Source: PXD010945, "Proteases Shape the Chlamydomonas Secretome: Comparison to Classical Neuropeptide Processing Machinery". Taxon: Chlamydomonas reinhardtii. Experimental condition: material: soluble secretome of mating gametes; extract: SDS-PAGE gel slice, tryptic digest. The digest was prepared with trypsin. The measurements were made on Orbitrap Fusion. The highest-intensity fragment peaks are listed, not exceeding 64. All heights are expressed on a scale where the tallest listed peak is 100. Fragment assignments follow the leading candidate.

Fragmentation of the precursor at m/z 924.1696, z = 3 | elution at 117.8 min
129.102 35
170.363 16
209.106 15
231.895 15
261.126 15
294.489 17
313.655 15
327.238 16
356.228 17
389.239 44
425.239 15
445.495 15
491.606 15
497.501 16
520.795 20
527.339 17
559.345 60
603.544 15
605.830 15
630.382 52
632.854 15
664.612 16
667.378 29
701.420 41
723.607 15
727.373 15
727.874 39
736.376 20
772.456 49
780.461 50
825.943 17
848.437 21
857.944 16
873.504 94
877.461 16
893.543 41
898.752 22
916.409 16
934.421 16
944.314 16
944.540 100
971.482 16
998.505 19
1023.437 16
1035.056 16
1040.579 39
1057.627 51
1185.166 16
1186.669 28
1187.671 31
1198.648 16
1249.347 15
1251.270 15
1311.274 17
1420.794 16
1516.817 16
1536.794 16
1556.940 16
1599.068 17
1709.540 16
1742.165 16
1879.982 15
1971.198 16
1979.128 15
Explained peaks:
389.24 y3
559.35 y5
630.38 y6
701.42 y7
772.46 y8
873.50 y9
944.54 y10
1057.63 y11
1186.67 y12
356.23 b4
667.38 b7
780.46 b8
893.54 b9
1040.58 b10
520.80 b10^2+
1198.65 b12
736.38 b15^2+
129.10 y1-H2O
727.37 b15-H2O^2+
848.44 b17-H2O^2+
1879.98 b19-H2O
261.13 internal-LM(+15.99)
425.24 internal-PDVI
1187.67 y12 13C
Candidate sequences:
- AGVKPDVILM(+15.99)GTGSELELATAAAGILEK | high, 99%
Error: +1.3 ppm
Backbone bonds with an ion: 16 of 27
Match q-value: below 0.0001
Species: Chlamydomonas reinhardtii
Precursor neutral mass: 2769.487 Da